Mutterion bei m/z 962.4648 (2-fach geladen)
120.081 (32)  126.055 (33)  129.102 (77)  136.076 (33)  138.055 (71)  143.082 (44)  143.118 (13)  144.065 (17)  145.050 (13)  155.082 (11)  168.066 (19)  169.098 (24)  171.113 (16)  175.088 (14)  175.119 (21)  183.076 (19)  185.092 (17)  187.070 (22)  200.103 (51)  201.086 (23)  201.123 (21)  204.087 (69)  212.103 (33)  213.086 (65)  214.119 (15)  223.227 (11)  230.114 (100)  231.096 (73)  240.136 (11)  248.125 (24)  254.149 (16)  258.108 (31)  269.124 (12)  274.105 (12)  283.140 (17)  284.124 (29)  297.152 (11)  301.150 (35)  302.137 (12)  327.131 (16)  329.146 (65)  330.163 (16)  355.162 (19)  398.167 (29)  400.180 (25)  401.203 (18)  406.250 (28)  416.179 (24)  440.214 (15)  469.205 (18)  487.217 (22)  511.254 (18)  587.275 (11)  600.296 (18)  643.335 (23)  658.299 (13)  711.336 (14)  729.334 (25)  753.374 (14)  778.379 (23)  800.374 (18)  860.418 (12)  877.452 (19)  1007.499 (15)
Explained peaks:
immonium Y 136.08
b2 143.08
b3 214.12
y2-H2O 230.11
y2-NH3 231.10
y2 248.13
internal AAD 258.11
internal DAS 274.11
y3-H2O 301.15
y3-NH3 302.14
b4 329.15
b5 400.18
y4-NH3 401.20
internal NATE 416.18
b6-H2O 469.21
b6 487.22
b7 600.30
b8-H2O 711.34
b8 729.33
b9 800.37
Sequence: AAADASLEAYKNATEVAQT, 99%
Modifications: none | Monoisotopic mass: 1922.9222 Da | Precursor error: -3.7 ppm | Cleavages seen: 9 of 18 | Cleavage: one end was not made by the enzyme

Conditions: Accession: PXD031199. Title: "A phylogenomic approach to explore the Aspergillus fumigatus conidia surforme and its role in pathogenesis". Experimental condition: material: conidial surface peptides (trypsin shaving); medium: potato dextrose agar. Proteins were proteolysed with trypsin. Acquired on Q Exactive HF.